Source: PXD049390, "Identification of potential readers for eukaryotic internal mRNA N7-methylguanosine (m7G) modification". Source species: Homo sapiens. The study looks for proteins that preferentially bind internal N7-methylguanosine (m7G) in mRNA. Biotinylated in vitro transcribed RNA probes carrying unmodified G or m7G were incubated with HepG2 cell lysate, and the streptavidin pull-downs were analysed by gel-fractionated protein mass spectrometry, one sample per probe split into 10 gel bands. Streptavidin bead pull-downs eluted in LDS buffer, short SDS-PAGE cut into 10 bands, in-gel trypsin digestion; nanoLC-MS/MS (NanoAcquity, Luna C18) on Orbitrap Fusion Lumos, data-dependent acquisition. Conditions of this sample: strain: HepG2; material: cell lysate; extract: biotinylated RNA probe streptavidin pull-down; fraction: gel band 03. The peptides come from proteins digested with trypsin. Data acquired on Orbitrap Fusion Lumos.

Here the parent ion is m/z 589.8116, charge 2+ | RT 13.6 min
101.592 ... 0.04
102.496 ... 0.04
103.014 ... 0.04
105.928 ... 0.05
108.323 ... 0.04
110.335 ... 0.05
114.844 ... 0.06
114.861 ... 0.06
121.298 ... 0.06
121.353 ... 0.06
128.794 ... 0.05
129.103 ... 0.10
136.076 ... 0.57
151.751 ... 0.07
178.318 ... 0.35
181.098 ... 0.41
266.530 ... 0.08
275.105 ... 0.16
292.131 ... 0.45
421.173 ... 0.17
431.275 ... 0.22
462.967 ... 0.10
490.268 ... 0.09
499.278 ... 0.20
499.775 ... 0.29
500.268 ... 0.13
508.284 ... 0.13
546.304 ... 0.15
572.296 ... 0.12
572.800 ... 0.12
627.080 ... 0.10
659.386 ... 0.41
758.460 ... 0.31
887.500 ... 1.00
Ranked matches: {"YQEVLDKQR": "near certain"}
Calculated mass: 1177.6091 Da; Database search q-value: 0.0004; Organism: Homo sapiens; Measured neutral mass: 1177.609 Da; Residues the ladder does not order: K7-R9
Assignments:
* 136.076 = imm Y
* 275.105 = b_2-NH3
* 292.131 = b_2
* 421.173 = b_3
* 431.275 = y_3
* 499.278 = y_8-H2O^2+
* 499.775 = y_8-NH3^2+
* 508.284 = y_8^2+
* 546.304 = y_4
* 659.386 = y_5
* 758.460 = y_6
* 887.500 = y_7